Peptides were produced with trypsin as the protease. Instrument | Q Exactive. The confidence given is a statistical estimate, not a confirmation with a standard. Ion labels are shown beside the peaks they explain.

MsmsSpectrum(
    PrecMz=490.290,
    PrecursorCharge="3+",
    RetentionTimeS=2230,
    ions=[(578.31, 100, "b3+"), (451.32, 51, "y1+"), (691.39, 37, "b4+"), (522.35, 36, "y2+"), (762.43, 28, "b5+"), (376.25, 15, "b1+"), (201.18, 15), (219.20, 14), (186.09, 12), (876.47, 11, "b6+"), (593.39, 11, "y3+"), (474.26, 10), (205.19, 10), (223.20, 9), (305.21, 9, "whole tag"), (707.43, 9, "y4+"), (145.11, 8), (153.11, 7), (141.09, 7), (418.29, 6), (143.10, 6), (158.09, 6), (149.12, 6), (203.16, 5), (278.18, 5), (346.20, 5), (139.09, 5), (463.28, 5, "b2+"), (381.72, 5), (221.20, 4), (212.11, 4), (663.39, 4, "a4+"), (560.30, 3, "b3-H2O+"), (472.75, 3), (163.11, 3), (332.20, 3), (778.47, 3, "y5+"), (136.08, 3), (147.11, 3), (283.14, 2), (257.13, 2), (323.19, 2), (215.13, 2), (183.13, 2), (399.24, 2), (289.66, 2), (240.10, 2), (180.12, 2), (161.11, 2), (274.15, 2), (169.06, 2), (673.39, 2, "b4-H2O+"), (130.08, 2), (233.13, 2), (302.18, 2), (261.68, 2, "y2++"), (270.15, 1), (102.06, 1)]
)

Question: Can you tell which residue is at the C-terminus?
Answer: Lysine, K.

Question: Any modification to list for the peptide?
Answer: Yes, this peptide has an iTRAQ 8-plex tag on the N-terminus and an iTRAQ 8-plex tag on K9.

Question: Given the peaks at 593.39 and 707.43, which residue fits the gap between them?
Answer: A gap of 114.04 fits asparagine (N), residue mass 114.04.

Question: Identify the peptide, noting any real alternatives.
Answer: (itraq8)-ASDIANAAK(itraq8) [95%]

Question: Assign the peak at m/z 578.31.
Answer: That's b3+ at m/z 578.31, in other words the first 3 residues (ASD), charge 1+.

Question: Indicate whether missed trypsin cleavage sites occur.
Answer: No site was missed.